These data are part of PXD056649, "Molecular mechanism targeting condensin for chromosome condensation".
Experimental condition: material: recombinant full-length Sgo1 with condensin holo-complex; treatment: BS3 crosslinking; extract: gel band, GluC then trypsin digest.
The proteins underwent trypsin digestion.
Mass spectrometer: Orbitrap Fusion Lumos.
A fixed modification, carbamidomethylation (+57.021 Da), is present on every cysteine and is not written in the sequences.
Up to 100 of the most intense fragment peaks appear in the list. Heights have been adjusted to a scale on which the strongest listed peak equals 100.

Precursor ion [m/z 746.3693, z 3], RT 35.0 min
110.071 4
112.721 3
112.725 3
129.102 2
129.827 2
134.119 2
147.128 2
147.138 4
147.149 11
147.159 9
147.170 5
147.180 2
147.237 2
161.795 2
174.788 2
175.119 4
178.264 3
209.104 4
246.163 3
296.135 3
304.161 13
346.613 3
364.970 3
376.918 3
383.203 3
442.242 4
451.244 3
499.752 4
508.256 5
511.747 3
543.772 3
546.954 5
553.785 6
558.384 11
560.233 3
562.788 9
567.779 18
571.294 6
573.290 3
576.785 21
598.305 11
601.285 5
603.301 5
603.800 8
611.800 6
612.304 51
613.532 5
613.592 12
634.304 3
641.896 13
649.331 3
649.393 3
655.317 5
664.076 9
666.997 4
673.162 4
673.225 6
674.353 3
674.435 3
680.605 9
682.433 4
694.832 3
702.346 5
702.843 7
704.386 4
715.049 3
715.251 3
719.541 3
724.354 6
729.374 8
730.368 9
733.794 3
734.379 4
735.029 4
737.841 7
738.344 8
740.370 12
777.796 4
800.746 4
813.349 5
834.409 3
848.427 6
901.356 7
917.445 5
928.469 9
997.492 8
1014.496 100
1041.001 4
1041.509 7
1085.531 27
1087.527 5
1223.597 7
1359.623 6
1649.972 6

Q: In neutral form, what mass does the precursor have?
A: Subtract 1.00728 from the m/z and multiply the result by 3: 2236.086 Da.

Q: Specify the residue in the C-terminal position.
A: The residue is arginine (R).

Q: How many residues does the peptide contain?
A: Residue count: 22.

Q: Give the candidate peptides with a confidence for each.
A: {"RPELAHSHSHAPSTGTPAGGNR": "99%"}

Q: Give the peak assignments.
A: 175.119 [y1], 571.294 [y6], 917.445 [y10], 1014.496 [y11], 1085.531 [y12], 611.800 [y13++], 655.317 [y14++], 1041.001 [y21++], 383.203 [b3], 704.386 [b6], 928.469 [b8], 508.256 [b9++], 576.785 [b10++], 1223.597 [b11], 612.304 [b11++], 997.492 [b9-H2O], 567.779 [b10-H2O++], 603.301 [b11-H2O++], 740.370 [prec-H2O+++], 209.104 [internal-AH], 296.135 [internal-AHS], 110.071 [immonium H], 1041.509 [y21++ M+1]

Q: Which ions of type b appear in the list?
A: b3, b6, b8, b9, b10 and b11.

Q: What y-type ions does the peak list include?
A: y1, y6, y10, y11, y12, y13, y14 and y21.